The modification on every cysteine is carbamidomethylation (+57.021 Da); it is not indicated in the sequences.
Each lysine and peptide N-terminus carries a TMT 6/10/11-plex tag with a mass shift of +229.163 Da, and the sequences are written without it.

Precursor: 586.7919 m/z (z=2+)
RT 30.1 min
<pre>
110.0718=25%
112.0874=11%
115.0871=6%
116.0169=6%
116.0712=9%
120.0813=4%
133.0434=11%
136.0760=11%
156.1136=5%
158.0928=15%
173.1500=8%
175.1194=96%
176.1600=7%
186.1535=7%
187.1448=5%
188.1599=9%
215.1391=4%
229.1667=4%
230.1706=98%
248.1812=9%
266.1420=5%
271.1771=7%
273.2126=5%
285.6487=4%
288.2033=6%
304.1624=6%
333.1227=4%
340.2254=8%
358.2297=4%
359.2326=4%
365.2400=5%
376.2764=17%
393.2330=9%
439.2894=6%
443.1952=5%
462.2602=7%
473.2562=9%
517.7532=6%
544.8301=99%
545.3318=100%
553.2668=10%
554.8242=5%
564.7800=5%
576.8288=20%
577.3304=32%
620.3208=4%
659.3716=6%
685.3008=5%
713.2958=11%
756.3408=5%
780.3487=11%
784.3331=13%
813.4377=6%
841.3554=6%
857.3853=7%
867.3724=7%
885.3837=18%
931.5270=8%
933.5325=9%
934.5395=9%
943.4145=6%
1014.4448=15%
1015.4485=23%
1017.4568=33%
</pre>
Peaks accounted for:
* 175.12 = y1 +R
* 288.20 = y2 +L
* 620.32 = y5 +CAT
* 780.35 = y6 +C
* 393.23 = b1 +Y
* 553.27 = b2 +C
* 713.30 = b3 +C
* 784.33 = b4 +A
* 885.38 = b5 +T
* 158.09 = y1-NH3
* 271.18 = y2-NH3
* 867.37 = b5-H2O
* 365.24 = a1
* 685.30 = a3
* 756.34 = a4
* 857.39 = a5
* 333.12 = internal-CAT
* 112.09 = immonium R-NH3
* 133.04 = immonium C(cam)
* 136.08 = immonium Y
* 230.17 = whole tag
Top candidate: YCCATLR, near certain
Calculated mass: 1171.5681 Da
Error: +1.0 ppm
Share of listed intensity explained: 39%
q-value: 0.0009
Organism: Oreochromis niloticus
Measured neutral mass: 1171.569 Da

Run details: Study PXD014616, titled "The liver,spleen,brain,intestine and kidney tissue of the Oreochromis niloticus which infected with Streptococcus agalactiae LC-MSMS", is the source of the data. Origin (species): Oreochromis niloticus niloticus. Sample details: fraction: 5. Enzyme used for proteolysis: trypsin. The mass spectrometer used was Q Exactive, with HCD as the fragmentation method.